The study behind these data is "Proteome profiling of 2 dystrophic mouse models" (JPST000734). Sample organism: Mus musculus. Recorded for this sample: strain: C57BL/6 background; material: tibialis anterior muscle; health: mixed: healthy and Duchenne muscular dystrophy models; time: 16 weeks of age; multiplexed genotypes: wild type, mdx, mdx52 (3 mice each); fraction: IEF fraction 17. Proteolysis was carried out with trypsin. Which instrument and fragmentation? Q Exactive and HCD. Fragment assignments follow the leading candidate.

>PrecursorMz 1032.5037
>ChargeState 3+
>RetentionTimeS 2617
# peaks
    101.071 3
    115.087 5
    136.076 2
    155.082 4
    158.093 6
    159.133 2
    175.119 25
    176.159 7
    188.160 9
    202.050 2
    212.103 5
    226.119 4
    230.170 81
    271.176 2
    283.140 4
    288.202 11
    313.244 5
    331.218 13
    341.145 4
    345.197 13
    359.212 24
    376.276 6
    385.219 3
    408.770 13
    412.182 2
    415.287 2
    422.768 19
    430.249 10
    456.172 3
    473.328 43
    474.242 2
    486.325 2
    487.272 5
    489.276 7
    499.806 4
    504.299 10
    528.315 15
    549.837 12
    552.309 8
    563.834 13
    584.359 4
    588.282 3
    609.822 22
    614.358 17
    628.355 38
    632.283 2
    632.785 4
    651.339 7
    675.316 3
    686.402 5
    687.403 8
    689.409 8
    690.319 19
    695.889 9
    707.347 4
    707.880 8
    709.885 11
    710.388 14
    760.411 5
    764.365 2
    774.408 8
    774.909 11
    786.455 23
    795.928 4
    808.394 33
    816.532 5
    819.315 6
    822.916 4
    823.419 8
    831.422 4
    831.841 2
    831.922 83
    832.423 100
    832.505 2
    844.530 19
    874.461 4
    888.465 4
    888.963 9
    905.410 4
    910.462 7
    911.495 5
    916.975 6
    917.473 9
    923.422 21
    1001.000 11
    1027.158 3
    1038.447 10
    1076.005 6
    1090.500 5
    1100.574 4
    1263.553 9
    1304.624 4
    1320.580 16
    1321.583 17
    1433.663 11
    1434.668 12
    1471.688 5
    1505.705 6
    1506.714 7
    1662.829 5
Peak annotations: y1 = 175.119; y2 = 288.202; y4 = 489.276; y5 = 707.347; y6 = 808.394; y7 = 923.422; y8 = 1038.447; y10 = 1263.553; y10(2+) = 632.283; y11 = 1320.580; y12 = 1433.663; b1 = 359.212; b2 = 430.249; b3 = 487.272; b4 = 844.530; b4(2+) = 422.768; b6(2+) = 499.806; b7(2+) = 528.315; b8(2+) = 563.834; b9(2+) = 628.355; b10(2+) = 709.885; b11(2+) = 774.408; b12 = 1662.829; b12(2+) = 831.922; b13(2+) = 888.465; b14(2+) = 916.975; y1-NH3 = 158.093; y2-NH3 = 271.176; y3-NH3 = 385.219; y5-NH3 = 690.319; y7-H2O = 905.410; b12-H2O(2+) = 822.916; a1 = 331.218; a4 = 816.532; int(PG) = 155.082; int(PGG) = 212.103; int(PQ) = 226.119; int(GPQ) = 283.140; int(PQD) = 341.145; int(PGGAE) = 412.182; int(GK(tmt)) = 415.287; int(PQDD) = 456.172; int(AGK(tmt)) = 486.325; imm Q = 101.071; imm Y = 136.076; tag ion = 230.170; b10(2+) M+1 = 710.388; b11(2+) M+1 = 774.909; b12-H2O(2+) M+1 = 823.419; b12(2+) M+1 = 832.423; b14(2+) M+1 = 917.473; y11 M+1 = 1321.583; y12 M+1 = 1434.668
Top candidate: (tmt)-EAGK(tmt)PGGAEYEDIGPQDDTW(diox)SNLR (prob. 0.90)
Modified residues: a TMT 6/10/11-plex tag on the N-terminus, a TMT 6/10/11-plex tag on K4 and dioxidation on W20
Elemental formula: C127[13C]8H205N33[15N]2O48
Error: +0.2 ppm
Backbone bonds with an ion: 20 of 23
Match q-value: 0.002
Protein: Immunoglobulin-like and fibronectin type III domain-containing protein 1 (Igfn1, Q3KNY0)
Position in protein: 966-989
Taxon: Mus musculus